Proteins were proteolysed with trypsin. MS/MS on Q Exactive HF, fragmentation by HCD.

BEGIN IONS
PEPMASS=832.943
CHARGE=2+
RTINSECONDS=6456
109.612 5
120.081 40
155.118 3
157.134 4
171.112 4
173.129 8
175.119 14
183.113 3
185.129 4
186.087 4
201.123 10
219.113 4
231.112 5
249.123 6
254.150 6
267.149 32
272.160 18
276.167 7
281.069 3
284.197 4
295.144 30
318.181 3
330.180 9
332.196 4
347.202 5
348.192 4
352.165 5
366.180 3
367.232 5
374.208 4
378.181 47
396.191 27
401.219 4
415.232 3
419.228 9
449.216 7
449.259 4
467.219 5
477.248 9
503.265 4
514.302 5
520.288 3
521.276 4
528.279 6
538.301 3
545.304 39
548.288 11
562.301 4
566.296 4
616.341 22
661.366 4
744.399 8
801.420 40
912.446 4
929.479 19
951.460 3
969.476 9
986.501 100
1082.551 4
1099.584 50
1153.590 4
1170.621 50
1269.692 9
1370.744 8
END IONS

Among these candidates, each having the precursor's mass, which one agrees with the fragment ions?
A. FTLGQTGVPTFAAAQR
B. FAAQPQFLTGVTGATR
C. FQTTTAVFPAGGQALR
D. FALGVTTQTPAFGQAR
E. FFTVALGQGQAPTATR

E: FFTVALGQGQAPTATR.

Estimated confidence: 99%
Peak assignments: 175.119 [y1+] | 276.167 [y2+] | 347.202 [y3+] | 545.304 [y5+] | 616.341 [y6+] | 744.399 [y7+] | 801.420 [y8+] | 929.479 [y9+] | 986.501 [y10+] | 1099.584 [y11+] | 1170.621 [y12+] | 1269.692 [y13+] | 1370.744 [y14+] | 295.144 [b2+] | 396.191 [b3+] | 566.296 [b5+] | 330.180 [y3-NH3+] | 528.279 [y5-NH3+] | 912.446 [y9-NH3+] | 969.476 [y10-NH3+] | 1082.551 [y11-NH3+] | 1153.590 [y12-NH3+] | 378.181 [b3-H2O+] | 477.248 [b4-H2O+] | 548.288 [b5-H2O+] | 661.366 [b6-H2O+] | 267.149 [a2+] | 538.301 [a5+] | 157.134 [int(AL-CO)] | 171.112 [int(VA)] | 173.129 [int(TV-CO)] | 183.113 [int(TV-H2O)] | 185.129 [int(AL)] | 186.087 [int(GQ)] | 201.123 [int(TV)] | 231.112 [int(FT-H2O)] | 249.123 [int(FT)] | 254.150 [int(TVA-H2O)] | 272.160 [int(TVA)] | 284.197 [int(VAL)] | 348.192 [int(FTV)] | 419.228 [int(FTVA)] | 120.081 [imm F]